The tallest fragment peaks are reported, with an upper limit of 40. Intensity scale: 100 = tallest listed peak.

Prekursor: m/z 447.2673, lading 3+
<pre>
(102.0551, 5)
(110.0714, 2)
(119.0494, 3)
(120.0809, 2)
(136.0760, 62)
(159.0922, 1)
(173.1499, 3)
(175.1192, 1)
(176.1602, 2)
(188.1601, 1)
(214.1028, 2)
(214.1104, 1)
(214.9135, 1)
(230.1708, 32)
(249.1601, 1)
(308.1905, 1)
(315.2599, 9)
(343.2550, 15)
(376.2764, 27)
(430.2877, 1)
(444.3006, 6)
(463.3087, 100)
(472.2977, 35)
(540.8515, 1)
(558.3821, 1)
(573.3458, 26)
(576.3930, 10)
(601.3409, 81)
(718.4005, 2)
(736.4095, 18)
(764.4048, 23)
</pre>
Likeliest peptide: (tmt)-IEEYISK(tmt)
Match confidence: strong, 85%
Other candidates: (tmt)-LEEYISK(tmt) [very weak, 10%]
The sequence fits with Ile and with Leu.
Modifications: a TMT 6/10/11-plex tag on the N-terminus and a TMT 6/10/11-plex tag on K7
Chemical formula: C56[13C]8H104N10[15N]2O18
Calculated monoisotopic mass: 1338.7801 Da
Precursor mass error: +0.0 ppm
Intensity explained: 95%
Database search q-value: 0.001
Observed mass: 1338.780 Da
Fragment ions, taking the likeliest candidate: 463.3087 (y2), 601.3409 (b3), 136.0760 (imm. Y), 472.2977 (b2), 230.1708 (intact tag), 376.2764 (y1), 573.3458 (a3), 764.4048 (b4), 736.4095 (a4), 343.2550 (b1), 576.3930 (y3), 315.2599 (a1), 444.3006 (a2), 102.0551 (imm. E), 558.3821 (y3-18)

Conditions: The sample was prepared from Homo sapiens. The proteins were cleaved with trypsin. Spectra were acquired on Q Exactive HF-X. Processing: isotope clusters collapsed and converted to charge 1; other peaks left as measured.